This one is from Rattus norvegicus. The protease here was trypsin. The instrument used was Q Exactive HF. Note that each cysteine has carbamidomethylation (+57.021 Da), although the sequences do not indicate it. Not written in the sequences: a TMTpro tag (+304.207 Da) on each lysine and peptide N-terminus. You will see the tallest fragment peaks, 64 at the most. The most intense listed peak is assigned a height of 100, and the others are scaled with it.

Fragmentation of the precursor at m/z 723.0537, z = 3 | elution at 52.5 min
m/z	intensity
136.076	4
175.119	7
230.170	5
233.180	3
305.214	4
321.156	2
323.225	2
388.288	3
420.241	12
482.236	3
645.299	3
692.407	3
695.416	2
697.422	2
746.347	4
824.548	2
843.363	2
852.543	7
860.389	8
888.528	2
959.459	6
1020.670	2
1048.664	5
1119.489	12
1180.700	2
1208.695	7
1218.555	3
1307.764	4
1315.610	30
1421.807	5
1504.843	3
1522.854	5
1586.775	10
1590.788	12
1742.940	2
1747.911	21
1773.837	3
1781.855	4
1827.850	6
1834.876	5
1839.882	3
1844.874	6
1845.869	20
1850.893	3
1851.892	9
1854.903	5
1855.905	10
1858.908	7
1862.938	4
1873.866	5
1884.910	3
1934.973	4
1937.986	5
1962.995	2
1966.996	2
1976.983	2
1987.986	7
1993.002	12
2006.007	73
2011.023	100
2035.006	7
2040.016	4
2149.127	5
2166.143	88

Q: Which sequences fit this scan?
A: DKPVCVNTYGSYR 99%

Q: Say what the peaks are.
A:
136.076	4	imm(Y)
175.119	7	y1
230.170	5	unassigned
233.180	3	unassigned
305.214	4	intact tag
321.156	2	y2-NH3
323.225	2	unassigned
388.288	3	unassigned
420.241	12	b1
482.236	3	y4
645.299	3	y5
692.407	3	unassigned
695.416	2	unassigned
697.422	2	unassigned
746.347	4	y6
824.548	2	a2
843.363	2	y7-NH3
852.543	7	b2
860.389	8	y7
888.528	2	unassigned
959.459	6	y8
1020.670	2	a4
1048.664	5	b4
1119.489	12	y9
1180.700	2	a5
1208.695	7	b5
1218.555	3	y10
1307.764	4	b6
1315.610	30	y11
1421.807	5	b7
1504.843	3	b8-H2O
1522.854	5	b8
1586.775	10	unassigned
1590.788	12	unassigned
1742.940	2	b10
1747.911	21	y12
1773.837	3	unassigned
1781.855	4	unassigned
1827.850	6	unassigned
1834.876	5	unassigned
1839.882	3	unassigned
1844.874	6	unassigned
1845.869	20	unassigned
1850.893	3	unassigned
1851.892	9	unassigned
1854.903	5	unassigned
1855.905	10	unassigned
1858.908	7	unassigned
1862.938	4	unassigned
1873.866	5	unassigned
1884.910	3	unassigned
1934.973	4	unassigned
1937.986	5	unassigned
1962.995	2	unassigned
1966.996	2	unassigned
1976.983	2	unassigned
1987.986	7	unassigned
1993.002	12	unassigned
2006.007	73	unassigned
2011.023	100	unassigned
2035.006	7	unassigned
2040.016	4	unassigned
2149.127	5	unassigned
2166.143	88	unassigned

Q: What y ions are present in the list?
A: y1, y4, y5, y6, y7, y8, y9, y10, y11 and y12.